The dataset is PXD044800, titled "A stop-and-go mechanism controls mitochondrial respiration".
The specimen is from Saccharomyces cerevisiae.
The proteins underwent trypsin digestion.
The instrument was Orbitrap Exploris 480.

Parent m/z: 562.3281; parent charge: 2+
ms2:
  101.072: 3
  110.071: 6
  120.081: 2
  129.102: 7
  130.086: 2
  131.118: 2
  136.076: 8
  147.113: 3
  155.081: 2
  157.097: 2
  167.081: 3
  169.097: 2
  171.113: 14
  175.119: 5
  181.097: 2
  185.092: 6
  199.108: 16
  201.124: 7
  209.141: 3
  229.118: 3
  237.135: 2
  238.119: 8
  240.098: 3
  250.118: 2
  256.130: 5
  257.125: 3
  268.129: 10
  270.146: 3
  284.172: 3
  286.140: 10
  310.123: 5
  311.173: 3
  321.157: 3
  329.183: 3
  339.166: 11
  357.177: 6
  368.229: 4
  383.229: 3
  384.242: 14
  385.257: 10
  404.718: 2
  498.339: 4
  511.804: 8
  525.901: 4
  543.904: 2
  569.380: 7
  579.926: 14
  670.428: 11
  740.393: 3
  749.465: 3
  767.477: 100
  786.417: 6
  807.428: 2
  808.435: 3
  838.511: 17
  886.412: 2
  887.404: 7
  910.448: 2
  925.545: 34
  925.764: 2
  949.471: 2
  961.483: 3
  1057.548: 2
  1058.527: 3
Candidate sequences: {"TPSAPTAIPLR": "99%"}
Modifications: none
Chemical formula: C50H86N14O15
Precursor error: +1.7 ppm
Explained intensity: 70%
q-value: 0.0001
Measured neutral mass: 1122.642 Da
Fragment matches: 175.119: y1; 385.257: y3; 498.339: y4; 569.380: y5; 670.428: y6; 767.477: y7; 384.242: y7++; 838.511: y8; 925.545: y9; 511.804: y10++; 199.108: b2; 286.140: b3; 357.177: b4; 368.229: y3-NH3; 749.465: y7-H2O; 181.097: b2-H2O; 268.129: b3-H2O; 339.166: b4-H2O; 171.113: a2; 329.183: a4; 157.097: internal-PS-CO; 167.081: internal-PS-H2O; 169.097: internal-AP; 185.092: internal-PS; 238.119: internal-PSA-H2O; 256.130: internal-PSA; 270.146: internal-APT; 383.229: internal-PTAI